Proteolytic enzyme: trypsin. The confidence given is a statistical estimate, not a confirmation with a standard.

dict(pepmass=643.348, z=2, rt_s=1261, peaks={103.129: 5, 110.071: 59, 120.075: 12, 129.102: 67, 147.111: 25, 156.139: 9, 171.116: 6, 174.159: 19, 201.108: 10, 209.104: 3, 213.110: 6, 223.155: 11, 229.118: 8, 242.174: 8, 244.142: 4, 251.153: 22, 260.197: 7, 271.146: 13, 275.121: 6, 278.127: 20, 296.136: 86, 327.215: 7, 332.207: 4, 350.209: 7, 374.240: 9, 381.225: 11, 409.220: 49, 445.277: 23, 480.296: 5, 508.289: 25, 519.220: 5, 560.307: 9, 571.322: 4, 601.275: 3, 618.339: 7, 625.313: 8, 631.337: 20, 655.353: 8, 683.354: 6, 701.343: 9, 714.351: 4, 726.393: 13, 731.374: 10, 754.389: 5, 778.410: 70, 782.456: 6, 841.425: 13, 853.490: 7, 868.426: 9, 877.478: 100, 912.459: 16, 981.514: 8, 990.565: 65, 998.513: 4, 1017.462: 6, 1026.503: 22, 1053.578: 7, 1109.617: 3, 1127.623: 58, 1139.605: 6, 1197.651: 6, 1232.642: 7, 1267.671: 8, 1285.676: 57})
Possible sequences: {"SAHLVFADANIK": "secure, 99%"}
Theoretical neutral mass: 1284.6826 Da
Share of listed intensity explained: 73%
Observed mass: 1284.681 Da
Order not shown by the fragments: S1-A2
Ion assignments:
- 147.111: y1
- 260.197: y2
- 374.240: y3
- 445.277: y4
- 560.307: y5
- 631.337: y6
- 778.410: y7
- 877.478: y8
- 990.565: y9
- 1127.623: y10
- 296.136: b3
- 409.220: b4
- 508.289: b5
- 655.353: b6
- 726.393: b7
- 841.425: b8
- 912.459: b9
- 1026.503: b10
- 129.102: y1-H2O
- 1109.617: y10-H2O
- 278.127: b3-H2O
- 381.225: a4
- 480.296: a5
- 998.513: a10
- 209.104: int. AH
- 223.155: int. HL-CO
- 251.153: int. HL
- 110.071: H immonium